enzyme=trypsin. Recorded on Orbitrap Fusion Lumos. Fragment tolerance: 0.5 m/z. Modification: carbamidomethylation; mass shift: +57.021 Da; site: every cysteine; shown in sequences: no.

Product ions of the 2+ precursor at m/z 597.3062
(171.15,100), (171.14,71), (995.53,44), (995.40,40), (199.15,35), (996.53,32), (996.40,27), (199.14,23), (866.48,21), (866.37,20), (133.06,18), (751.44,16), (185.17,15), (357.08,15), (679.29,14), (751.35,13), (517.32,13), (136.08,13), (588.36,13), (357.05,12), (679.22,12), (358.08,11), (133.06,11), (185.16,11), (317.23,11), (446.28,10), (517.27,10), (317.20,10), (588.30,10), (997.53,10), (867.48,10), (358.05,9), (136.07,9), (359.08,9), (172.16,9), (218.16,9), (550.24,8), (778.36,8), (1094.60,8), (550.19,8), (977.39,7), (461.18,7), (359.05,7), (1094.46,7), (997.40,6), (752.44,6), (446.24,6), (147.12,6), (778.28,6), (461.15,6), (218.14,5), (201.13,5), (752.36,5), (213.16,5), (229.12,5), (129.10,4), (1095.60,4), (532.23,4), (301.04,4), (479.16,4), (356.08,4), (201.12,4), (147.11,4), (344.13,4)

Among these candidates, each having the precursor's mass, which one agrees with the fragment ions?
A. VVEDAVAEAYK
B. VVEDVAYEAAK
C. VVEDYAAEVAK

VVEDYAAEVAK (C).

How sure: 0.99
Interpreted peaks: y(1)-H2O (129.10); imm(Y) (136.08); y(1) (147.12); a(2) (171.15); b(2) (199.15); y(2)-NH3 (201.13); y(2) (218.16); y(3) (317.23); y(4) (446.28); y(5) (517.32); y(7) (751.44); y(7) 13C (752.36); y(8) (866.48); y(8) 13C (867.48); y(9)-H2O (977.39); y(9) (995.53); y(9) 13C (996.40); y(10) (1094.60); y(10) 13C (1095.60)